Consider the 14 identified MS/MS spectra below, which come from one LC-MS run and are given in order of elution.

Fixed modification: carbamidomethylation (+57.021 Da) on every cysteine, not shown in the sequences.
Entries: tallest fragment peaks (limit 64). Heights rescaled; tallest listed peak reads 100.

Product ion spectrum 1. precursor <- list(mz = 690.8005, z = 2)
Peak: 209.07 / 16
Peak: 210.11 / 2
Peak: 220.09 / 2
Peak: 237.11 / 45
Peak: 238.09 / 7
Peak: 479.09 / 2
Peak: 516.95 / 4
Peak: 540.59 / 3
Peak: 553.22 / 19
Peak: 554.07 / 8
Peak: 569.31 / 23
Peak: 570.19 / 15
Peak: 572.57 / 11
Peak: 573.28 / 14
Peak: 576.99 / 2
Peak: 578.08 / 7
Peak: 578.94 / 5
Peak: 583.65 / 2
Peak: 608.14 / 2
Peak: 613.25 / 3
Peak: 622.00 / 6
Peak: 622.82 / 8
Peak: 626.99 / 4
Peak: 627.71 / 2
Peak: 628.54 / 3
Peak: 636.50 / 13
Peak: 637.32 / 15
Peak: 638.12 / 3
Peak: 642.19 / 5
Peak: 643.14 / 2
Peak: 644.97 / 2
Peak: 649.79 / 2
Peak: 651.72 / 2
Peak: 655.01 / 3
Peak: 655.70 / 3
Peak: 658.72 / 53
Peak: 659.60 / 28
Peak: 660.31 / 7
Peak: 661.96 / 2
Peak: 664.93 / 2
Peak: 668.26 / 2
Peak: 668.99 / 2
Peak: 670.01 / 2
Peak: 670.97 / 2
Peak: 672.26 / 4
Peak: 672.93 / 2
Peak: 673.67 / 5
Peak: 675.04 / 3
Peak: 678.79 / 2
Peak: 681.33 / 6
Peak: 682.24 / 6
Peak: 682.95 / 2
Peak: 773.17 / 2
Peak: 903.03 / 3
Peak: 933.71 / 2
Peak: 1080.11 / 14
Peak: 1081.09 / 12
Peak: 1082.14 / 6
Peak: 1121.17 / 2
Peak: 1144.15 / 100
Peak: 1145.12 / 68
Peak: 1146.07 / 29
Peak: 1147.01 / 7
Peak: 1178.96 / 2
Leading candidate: HVPM[+15.9949]YEEM[+15.9949]ANK
Confidence: 0.90
What each peak is: a2 = 209.07, b2 = 237.11, y9++ = 572.57, y9 = 1144.15, y9 isotope = 1145.12

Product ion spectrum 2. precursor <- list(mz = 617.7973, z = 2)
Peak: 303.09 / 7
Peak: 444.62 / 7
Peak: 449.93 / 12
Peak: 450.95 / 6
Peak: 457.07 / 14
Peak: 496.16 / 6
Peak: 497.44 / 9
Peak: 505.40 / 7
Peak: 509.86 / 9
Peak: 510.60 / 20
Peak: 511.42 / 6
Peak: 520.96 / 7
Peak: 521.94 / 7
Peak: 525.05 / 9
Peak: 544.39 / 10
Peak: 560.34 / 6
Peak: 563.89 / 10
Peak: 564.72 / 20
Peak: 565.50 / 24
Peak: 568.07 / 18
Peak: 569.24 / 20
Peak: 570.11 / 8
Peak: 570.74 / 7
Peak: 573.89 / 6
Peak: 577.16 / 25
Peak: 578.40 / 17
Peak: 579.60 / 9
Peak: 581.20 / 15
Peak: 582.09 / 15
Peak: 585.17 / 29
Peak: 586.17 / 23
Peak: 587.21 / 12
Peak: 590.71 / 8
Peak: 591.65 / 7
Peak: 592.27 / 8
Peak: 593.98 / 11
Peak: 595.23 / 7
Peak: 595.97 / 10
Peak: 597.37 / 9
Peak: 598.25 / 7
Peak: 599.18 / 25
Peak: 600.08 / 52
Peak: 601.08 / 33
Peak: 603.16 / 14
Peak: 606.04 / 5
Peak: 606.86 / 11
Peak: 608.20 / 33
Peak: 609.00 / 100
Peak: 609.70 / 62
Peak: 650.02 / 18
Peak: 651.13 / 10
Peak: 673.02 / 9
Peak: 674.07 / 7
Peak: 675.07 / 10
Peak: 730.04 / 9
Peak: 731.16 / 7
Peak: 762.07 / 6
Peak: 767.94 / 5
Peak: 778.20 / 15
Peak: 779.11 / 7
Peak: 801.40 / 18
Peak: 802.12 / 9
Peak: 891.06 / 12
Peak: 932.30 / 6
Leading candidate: TNQLQEAM[+15.9949]QR
Confidence: 0.99
What each peak is: y2 = 303.09, y3 = 449.93, b4 = 457.07, y4 = 520.96, b5-NH3 = 568.07, b5 = 585.17, prec-H2O++ = 609.00, prec-NH3++ = 609.70, y5 = 650.02, y5 isotope = 651.13, y6 = 778.20, y6 isotope = 779.11, y7 = 891.06, b8 = 932.30

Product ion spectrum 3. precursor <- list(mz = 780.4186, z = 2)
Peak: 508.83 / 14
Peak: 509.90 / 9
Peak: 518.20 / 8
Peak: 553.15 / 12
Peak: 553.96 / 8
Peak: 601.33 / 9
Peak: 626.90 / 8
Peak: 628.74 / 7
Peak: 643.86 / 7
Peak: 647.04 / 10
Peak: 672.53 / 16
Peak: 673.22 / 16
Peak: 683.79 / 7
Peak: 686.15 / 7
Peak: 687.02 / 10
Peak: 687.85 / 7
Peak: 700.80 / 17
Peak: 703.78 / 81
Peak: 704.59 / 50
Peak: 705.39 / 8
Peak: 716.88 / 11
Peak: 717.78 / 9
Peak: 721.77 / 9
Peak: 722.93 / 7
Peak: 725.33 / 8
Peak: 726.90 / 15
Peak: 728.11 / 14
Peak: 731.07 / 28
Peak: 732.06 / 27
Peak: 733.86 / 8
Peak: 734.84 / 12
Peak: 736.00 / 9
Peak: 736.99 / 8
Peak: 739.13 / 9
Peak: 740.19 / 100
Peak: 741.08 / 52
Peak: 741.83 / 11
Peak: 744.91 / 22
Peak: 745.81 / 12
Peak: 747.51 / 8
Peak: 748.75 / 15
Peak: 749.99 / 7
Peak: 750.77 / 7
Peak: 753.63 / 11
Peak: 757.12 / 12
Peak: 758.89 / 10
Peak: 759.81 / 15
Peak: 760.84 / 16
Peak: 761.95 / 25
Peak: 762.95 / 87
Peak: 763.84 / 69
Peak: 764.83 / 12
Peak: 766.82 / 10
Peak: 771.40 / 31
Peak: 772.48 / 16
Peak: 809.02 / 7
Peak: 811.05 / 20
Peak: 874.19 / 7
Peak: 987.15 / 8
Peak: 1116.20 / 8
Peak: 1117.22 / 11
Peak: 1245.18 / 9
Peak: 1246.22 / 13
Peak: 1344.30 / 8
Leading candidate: SKVEELNLEENKK
Confidence: 0.90
What each peak is: y4 = 518.20, b6 = 686.15, prec-H2O++ = 771.40

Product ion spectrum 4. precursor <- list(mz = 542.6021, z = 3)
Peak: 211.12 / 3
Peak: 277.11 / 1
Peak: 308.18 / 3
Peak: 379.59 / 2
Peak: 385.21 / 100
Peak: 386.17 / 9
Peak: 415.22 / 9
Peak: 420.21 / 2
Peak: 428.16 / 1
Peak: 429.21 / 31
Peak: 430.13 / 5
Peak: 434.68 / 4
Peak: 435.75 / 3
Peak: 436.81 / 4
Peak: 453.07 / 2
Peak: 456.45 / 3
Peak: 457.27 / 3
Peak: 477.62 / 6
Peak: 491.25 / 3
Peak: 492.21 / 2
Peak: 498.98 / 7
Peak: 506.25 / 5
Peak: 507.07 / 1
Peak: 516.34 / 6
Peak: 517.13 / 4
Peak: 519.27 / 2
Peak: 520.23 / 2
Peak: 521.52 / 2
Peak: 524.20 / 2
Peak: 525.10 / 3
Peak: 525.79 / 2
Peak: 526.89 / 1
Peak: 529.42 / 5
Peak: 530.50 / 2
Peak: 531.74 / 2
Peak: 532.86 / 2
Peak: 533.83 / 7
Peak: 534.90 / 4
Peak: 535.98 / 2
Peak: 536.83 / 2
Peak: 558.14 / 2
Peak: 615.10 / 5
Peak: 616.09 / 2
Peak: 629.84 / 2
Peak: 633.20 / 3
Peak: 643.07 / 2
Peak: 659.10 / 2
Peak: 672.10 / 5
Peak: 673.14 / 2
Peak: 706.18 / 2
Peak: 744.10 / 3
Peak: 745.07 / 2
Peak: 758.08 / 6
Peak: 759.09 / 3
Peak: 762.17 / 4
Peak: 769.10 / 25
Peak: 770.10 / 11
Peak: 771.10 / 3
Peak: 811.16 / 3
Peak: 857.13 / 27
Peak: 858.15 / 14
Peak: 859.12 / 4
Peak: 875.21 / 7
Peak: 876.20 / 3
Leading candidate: YHASAIDVPGPEVDR
Confidence: 0.90
What each peak is: y7++ = 385.21, b8++ = 429.21, y8++ = 434.68, b9++ = 477.62, y5 = 615.10, y5 isotope = 616.09, y6 = 672.10, y6 isotope = 673.14, b7 = 758.08, b7 isotope = 759.09, y7 = 769.10, y7 isotope = 770.10, b8 = 857.13, b8 isotope = 858.15

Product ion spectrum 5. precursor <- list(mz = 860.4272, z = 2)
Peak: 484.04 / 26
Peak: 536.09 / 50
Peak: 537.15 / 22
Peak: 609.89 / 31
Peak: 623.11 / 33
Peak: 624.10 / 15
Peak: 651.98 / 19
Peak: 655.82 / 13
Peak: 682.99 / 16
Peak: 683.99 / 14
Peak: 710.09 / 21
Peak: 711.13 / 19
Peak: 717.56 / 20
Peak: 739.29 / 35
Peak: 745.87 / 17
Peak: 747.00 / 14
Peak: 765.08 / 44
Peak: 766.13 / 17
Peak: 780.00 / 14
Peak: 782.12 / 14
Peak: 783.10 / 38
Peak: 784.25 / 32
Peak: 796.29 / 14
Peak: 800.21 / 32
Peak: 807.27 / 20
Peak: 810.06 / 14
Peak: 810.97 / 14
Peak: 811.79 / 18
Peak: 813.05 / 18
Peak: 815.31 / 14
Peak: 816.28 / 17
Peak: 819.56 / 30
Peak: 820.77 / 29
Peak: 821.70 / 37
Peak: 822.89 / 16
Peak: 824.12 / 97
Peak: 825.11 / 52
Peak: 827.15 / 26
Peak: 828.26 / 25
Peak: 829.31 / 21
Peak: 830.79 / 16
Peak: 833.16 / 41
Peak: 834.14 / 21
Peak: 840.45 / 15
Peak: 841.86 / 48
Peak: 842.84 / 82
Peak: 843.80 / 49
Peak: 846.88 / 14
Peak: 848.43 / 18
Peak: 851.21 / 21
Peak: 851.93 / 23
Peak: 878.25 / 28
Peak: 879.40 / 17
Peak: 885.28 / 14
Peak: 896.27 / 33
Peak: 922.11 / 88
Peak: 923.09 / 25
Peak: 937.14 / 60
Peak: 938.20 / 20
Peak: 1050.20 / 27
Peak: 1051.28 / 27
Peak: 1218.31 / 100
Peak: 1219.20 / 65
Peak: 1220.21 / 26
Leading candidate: ELDGSPALINSSPYEK
Confidence: 0.99
What each peak is: b5-H2O = 484.04, y4 = 536.09, y4 isotope = 537.15, y11++ = 609.89, y5 = 623.11, y5 isotope = 624.10, b7-H2O = 651.98, y6 = 710.09, y14++ = 739.29, b8-H2O = 765.08, b8-H2O isotope = 766.13, b8 = 783.10, y7 = 824.12, y7 isotope = 825.11, prec-H2O++ = 851.21, b9-H2O = 878.25, b9-H2O isotope = 879.40, b9 = 896.27, y8 = 937.14, y8 isotope = 938.20, y9 = 1050.20, y11 = 1218.31, y11 isotope = 1219.20

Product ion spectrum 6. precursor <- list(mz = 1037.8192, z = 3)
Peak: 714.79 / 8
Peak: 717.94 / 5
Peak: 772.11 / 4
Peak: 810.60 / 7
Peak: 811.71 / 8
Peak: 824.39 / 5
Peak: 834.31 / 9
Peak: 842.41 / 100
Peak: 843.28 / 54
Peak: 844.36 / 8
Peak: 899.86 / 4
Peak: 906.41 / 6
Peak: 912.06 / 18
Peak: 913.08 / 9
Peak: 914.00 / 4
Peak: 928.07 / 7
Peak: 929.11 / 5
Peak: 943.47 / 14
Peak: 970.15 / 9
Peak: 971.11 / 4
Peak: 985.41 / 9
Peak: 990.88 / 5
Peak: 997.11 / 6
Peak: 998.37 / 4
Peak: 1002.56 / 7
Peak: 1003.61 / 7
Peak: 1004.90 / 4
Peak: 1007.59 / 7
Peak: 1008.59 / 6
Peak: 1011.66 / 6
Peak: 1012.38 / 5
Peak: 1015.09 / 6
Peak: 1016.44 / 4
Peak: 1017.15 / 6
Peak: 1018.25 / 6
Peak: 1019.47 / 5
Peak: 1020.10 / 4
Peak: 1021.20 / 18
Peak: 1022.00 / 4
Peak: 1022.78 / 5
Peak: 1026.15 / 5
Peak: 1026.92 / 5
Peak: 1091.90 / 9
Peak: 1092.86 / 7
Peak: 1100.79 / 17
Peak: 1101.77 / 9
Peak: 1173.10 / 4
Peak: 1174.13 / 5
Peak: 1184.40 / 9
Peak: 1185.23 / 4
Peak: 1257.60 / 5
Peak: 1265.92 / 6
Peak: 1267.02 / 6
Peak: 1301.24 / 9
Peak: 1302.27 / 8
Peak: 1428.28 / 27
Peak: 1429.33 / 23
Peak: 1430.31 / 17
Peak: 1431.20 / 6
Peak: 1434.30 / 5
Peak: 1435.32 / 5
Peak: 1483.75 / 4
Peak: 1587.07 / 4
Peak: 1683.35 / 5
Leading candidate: VSTVHSM[+15.9949]AVLGQSDPPSTGAFNPAYADTM[+15.9949]K
Confidence: 0.90
What each peak is: b16++ = 811.71, y16++ = 842.41, y17++ = 899.86, y8 = 912.06, y8 isotope = 913.08, b9 = 928.07, b9 isotope = 929.11, y18++ = 943.47, y9 = 1026.15, b22++ = 1100.79, y10 = 1173.10, b24++ = 1184.40, b25++ = 1265.92, y12 = 1301.24, y12 isotope = 1302.27, b14 = 1428.28, b14 isotope = 1429.33, y16 = 1683.35

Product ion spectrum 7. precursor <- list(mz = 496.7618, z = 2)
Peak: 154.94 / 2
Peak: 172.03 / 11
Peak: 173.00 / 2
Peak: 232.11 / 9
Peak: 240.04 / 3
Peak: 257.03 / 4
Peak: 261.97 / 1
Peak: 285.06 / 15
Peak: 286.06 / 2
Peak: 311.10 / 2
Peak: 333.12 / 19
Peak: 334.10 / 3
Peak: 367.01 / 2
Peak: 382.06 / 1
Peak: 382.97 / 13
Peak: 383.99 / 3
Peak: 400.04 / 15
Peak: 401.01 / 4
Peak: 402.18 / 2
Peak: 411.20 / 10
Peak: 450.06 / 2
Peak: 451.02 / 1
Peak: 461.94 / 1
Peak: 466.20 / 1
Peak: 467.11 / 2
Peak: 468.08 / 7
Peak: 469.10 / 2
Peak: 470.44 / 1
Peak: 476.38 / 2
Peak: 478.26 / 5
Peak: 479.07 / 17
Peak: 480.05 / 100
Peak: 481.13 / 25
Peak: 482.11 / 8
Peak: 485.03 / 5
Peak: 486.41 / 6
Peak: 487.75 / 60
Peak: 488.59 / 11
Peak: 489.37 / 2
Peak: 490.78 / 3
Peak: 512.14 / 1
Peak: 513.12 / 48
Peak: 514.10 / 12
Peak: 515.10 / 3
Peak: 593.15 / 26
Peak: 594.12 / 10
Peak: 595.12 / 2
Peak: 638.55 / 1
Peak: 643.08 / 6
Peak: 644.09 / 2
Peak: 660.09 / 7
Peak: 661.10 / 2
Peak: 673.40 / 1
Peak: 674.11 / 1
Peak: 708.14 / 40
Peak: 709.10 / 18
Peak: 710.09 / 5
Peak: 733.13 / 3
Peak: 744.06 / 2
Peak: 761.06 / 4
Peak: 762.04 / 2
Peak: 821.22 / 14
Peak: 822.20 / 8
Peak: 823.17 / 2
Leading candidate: GNLDIFTGR
Confidence: 0.99
What each peak is: b2-NH3 = 154.94, b2 = 172.03, y2 = 232.11, a3 = 257.03, b3 = 285.06, y3 = 333.12, b4-NH3 = 382.97, b4-NH3 isotope = 383.99, b4 = 400.04, b4 isotope = 401.01, y7++ = 411.20, y8++ = 468.08, y4 = 480.05, y4 isotope = 481.13, prec-H2O++ = 487.75, b5 = 513.12, b5 isotope = 514.10, y5 = 593.15, y5 isotope = 594.12, b6-NH3 = 643.08, b6-NH3 isotope = 644.09, b6 = 660.09, b6 isotope = 661.10, y6 = 708.14, y6 isotope = 709.10, y7 = 821.22, y7 isotope = 822.20

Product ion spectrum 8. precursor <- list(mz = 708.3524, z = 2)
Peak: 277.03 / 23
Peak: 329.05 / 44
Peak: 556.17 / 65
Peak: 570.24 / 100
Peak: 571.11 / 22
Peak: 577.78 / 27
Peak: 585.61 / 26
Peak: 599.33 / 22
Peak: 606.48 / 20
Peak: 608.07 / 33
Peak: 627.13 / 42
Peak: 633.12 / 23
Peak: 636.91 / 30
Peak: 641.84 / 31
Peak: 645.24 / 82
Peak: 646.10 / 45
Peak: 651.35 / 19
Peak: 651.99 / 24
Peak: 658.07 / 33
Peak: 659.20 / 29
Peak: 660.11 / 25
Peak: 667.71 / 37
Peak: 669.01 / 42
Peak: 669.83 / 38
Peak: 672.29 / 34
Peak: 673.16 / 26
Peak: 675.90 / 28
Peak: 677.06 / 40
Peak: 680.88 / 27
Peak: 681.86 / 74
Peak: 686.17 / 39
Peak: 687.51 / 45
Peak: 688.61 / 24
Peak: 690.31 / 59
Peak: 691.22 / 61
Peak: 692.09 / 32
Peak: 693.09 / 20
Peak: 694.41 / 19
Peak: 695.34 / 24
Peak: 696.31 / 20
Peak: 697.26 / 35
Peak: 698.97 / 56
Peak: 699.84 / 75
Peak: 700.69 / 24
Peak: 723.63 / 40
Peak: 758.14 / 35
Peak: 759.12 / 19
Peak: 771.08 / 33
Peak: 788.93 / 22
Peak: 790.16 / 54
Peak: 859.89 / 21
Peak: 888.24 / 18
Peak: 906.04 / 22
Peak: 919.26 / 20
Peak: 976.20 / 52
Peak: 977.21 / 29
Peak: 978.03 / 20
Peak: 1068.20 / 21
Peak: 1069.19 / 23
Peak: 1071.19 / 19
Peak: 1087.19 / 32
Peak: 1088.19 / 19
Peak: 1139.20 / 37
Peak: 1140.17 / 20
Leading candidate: LYYGEYANLGPR
Confidence: 0.99
What each peak is: b2 = 277.03, y3 = 329.05, y5 = 556.17, y10++ = 570.24, b5-H2O = 608.07, y6 = 627.13, prec-H2O++ = 698.97, y7 = 790.16, y8 = 919.26, y9 = 976.20, y9 isotope = 977.21, b9-H2O = 1069.19, b9 = 1087.19, b9 isotope = 1088.19, y10 = 1139.20, y10 isotope = 1140.17

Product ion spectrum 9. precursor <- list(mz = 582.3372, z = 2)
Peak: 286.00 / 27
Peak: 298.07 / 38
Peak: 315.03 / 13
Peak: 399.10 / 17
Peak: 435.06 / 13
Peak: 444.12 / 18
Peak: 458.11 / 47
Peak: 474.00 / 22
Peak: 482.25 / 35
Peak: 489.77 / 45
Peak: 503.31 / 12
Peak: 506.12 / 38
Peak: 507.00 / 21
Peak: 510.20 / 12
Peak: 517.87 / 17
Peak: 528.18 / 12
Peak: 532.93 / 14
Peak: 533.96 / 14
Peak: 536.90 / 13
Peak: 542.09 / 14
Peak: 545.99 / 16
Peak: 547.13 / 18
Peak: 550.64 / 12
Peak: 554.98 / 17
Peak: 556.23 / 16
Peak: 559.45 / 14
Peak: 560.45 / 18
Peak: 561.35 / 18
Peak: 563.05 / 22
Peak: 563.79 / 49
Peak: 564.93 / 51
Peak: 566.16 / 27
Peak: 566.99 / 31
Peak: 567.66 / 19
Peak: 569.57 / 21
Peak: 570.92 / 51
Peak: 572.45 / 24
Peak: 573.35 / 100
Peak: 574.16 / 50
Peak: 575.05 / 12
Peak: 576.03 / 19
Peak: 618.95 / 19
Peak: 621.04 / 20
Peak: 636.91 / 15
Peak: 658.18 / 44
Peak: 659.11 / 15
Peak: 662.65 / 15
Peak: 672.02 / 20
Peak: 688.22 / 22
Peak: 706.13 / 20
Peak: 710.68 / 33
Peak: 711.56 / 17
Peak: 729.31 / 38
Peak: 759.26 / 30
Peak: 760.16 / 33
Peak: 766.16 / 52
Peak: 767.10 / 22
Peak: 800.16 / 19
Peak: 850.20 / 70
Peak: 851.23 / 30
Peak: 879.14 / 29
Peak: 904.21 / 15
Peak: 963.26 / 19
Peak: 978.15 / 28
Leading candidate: ISYAASLPTLK
Confidence: 0.99
What each peak is: y5++ = 286.00, b4 = 435.06, y4 = 458.11, y9++ = 482.25, b5 = 506.12, prec-H2O++ = 573.35, y6 = 658.18, y6 isotope = 659.11, b7-H2O = 688.22, b7 = 706.13, y7 = 729.31, y9 = 963.26

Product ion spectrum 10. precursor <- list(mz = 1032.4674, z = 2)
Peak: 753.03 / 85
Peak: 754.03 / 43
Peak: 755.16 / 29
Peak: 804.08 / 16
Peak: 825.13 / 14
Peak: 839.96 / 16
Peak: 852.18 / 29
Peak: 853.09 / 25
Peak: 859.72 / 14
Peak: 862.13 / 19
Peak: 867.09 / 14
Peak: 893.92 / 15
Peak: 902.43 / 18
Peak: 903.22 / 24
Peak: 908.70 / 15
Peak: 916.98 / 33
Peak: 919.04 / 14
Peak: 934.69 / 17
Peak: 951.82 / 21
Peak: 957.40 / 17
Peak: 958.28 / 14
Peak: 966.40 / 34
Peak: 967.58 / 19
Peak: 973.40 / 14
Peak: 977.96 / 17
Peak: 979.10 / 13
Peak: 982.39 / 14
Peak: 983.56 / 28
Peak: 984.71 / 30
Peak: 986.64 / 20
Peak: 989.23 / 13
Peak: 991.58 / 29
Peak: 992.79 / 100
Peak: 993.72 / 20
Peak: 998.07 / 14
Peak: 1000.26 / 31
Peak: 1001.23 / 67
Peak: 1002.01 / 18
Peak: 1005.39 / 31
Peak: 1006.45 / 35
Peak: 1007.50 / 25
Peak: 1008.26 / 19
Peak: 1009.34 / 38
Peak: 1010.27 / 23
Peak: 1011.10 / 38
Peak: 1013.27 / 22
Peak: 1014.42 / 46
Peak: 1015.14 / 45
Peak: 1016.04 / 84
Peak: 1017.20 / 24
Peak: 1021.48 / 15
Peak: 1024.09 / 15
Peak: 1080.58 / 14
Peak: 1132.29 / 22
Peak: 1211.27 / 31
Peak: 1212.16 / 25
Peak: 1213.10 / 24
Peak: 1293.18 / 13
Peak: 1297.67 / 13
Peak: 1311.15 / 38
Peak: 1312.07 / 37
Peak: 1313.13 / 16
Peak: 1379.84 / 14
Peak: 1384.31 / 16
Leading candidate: IM[+15.9949]WGSDFPYVVPECGYK
Confidence: 0.90
What each peak is: y6 = 753.03, y6 isotope = 754.03, a7 = 825.13, y7 = 852.18, y10 = 1211.27

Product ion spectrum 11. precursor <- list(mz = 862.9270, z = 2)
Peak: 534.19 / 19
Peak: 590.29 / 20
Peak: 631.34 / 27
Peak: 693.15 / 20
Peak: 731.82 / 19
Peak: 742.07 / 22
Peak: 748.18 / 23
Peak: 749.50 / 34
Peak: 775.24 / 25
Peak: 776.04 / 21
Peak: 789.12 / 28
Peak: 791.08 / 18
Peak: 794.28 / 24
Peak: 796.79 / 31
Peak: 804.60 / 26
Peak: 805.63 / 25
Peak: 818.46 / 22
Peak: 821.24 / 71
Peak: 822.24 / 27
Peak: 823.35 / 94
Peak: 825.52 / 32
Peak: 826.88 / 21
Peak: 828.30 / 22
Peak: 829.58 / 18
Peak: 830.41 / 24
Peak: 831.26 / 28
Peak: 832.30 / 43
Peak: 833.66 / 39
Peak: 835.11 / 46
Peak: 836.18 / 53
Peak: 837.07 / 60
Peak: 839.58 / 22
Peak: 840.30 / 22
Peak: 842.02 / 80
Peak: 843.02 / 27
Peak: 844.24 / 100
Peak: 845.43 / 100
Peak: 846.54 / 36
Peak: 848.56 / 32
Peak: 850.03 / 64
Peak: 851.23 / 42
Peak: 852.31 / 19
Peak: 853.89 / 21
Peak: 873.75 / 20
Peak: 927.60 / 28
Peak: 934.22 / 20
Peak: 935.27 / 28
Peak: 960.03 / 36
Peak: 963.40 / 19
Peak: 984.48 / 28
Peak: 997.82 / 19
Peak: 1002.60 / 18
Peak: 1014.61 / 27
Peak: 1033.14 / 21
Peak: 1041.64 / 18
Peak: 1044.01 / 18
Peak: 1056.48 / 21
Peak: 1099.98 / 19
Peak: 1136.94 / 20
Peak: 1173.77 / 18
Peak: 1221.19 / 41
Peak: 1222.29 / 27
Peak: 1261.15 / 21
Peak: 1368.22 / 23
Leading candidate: WGLFGDDIQWNFVK
Confidence: 0.90
What each peak is: y5 = 693.15, y6 = 821.24, y6 isotope = 822.24, prec-H2O++ = 853.89, b9-H2O = 1014.61

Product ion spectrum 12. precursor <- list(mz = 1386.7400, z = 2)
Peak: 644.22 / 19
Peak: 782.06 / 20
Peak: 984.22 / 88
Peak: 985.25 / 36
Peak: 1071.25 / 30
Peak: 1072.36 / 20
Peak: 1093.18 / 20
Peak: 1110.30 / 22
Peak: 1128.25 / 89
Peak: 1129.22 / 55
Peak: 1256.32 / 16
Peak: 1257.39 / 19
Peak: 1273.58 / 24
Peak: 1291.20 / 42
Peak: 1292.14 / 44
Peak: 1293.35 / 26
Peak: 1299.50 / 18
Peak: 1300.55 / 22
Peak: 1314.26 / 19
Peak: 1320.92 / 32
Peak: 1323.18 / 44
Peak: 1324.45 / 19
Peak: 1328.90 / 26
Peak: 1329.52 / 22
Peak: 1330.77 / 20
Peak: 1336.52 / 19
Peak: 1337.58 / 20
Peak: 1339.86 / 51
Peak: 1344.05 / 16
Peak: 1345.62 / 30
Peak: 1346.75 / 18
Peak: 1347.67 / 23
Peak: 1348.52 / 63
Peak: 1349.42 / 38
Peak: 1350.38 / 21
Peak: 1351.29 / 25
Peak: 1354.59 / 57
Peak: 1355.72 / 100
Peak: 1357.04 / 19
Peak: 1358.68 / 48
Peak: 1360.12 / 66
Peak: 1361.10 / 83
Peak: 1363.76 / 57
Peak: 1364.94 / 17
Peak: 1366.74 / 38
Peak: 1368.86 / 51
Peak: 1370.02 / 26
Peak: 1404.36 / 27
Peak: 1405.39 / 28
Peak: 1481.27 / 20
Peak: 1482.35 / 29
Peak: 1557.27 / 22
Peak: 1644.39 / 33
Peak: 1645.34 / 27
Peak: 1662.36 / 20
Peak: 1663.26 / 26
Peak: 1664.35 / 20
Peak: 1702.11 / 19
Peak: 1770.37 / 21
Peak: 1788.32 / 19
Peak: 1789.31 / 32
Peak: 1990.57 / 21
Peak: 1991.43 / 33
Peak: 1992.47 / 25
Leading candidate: ILSGIAQVGSAIEELYGSPQDIEGVVK
Confidence: 0.90
What each peak is: y6 = 644.22, b8 = 782.06, y9 = 984.22, y9 isotope = 985.25, y10 = 1071.25, y10 isotope = 1072.36, b12-NH3 = 1093.18, b12 = 1110.30, y11 = 1128.25, y11 isotope = 1129.22, y25++ = 1273.58, y12 = 1291.20, b14-NH3 = 1351.29, y13 = 1404.36, y13 isotope = 1405.39, y15 = 1662.36, y15 isotope = 1663.26, y19 = 1990.57

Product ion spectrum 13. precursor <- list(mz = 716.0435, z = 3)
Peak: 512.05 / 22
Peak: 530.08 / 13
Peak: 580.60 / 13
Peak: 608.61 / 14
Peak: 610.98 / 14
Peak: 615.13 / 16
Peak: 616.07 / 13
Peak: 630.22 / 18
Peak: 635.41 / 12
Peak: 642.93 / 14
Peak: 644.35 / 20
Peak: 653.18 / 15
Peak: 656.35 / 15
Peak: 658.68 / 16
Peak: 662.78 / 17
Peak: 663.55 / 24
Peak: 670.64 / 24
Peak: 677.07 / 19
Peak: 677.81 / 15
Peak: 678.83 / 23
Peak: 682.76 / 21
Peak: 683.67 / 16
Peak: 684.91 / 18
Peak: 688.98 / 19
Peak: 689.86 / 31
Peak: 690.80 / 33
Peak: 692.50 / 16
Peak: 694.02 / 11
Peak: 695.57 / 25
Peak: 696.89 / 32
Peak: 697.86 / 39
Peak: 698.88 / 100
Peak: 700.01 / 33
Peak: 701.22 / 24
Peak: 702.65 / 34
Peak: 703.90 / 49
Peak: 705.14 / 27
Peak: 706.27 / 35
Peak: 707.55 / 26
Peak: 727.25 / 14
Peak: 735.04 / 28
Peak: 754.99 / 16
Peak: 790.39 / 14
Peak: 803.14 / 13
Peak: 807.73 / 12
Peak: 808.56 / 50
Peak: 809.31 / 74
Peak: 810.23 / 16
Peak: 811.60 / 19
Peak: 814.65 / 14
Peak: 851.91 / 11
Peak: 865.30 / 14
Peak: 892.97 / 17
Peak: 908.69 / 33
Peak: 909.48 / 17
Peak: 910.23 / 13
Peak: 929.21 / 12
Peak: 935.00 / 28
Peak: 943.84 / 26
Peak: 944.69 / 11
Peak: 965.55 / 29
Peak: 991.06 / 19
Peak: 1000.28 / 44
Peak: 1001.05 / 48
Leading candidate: DTISIFPLVLDEEDVEAIK
Confidence: 0.90
What each peak is: y14++ = 809.31, b16++ = 908.69, y17++ = 965.55

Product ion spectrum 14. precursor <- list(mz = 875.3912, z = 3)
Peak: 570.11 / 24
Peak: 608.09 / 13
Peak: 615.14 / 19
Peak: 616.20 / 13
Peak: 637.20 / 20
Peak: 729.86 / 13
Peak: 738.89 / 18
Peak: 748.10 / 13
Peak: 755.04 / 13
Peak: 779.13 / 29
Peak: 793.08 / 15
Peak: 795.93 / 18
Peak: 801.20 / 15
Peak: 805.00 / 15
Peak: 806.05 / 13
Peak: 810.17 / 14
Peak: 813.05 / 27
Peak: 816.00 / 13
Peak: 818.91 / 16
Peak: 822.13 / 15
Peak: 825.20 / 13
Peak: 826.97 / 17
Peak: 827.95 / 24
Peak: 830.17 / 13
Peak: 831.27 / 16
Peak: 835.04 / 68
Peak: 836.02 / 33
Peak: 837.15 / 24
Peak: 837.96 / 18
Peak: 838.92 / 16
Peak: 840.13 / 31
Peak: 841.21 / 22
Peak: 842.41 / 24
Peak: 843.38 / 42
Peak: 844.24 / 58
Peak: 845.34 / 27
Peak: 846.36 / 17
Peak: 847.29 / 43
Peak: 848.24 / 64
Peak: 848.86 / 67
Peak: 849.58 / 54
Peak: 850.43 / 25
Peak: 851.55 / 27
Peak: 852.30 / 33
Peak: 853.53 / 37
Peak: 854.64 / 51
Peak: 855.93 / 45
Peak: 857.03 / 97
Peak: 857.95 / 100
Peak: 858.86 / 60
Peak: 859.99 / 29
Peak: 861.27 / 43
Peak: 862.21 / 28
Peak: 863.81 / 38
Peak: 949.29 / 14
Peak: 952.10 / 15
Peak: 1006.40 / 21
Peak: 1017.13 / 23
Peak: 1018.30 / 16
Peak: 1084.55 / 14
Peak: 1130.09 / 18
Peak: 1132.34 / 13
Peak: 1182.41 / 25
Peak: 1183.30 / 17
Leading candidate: EIVNEDFGDGIM[+15.9949]SAIDFFCSVDK
Confidence: 0.90
What each peak is: y5 = 608.09, b14++ = 748.10, b7 = 847.29, y15++ = 861.27

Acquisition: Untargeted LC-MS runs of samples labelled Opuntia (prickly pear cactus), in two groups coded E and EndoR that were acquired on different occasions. Enzyme: trypsin. Spectra were acquired by CID fragmentation. Expect fragment mass errors of up to 0.5 m/z.